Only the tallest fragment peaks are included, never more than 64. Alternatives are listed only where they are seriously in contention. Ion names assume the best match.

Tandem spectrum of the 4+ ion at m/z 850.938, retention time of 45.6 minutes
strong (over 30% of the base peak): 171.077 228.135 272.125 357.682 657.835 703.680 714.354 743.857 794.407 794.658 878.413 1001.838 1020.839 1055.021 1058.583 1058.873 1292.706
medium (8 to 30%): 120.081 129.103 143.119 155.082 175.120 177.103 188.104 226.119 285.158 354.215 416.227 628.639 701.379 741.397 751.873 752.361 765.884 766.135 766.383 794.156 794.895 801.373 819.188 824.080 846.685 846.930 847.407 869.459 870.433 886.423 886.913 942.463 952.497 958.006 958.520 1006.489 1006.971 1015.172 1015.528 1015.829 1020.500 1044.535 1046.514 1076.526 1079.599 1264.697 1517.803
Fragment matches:
175.120: y1
701.379: y7
657.835: y13(2+)
743.857: y15(2+)
801.373: y16(2+)
878.413: y18(2+)
942.463: y19(2+)
628.639: y19(3+)
1006.489: y21(2+)
1055.021: y22(2+)
703.680: y22(3+)
1001.838: y32(3+)
1020.839: y33(3+)
794.156: y34(4+)
228.135: b3
1292.706: b15
958.006: b22(2+)
1046.514: y22-NH3(2+)
846.685: precursor-NH3(4+)
155.082: GP internal
171.077: P(ox)G internal
226.119: GPA internal
354.215: PGAK internal
794.407: y34(4+) 13C
794.658: y34(4+) 13C2
846.930: precursor-NH3(4+) 13C
Assignment: AGVIGPAGNRGATGLPGAKGPN(deam)GDTGRP(ox)GEPGLMGAR, strong, 90%
Molecular formula: C141H234N48O48S
Bonds covered: 12 of 36
From protein: Collagen alpha-2(I) chain (COL1A2, A0ABM5GML4)
Protein positions: 395-431
Organism: Pogona vitticeps
Residues whose order the peaks leave open: A1-V3, P6-L15, G17-A18, G20-P21, G23-D24, T25-E30, P31-A36

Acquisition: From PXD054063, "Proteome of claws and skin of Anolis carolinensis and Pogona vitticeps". The study covers Anolis carolinensis and Pogona vitticeps. Conditions of this sample: material: back skin. The digest was prepared with trypsin. Fragmentation was carried out by HCD, with Orbitrap Exploris 480 as the instrument.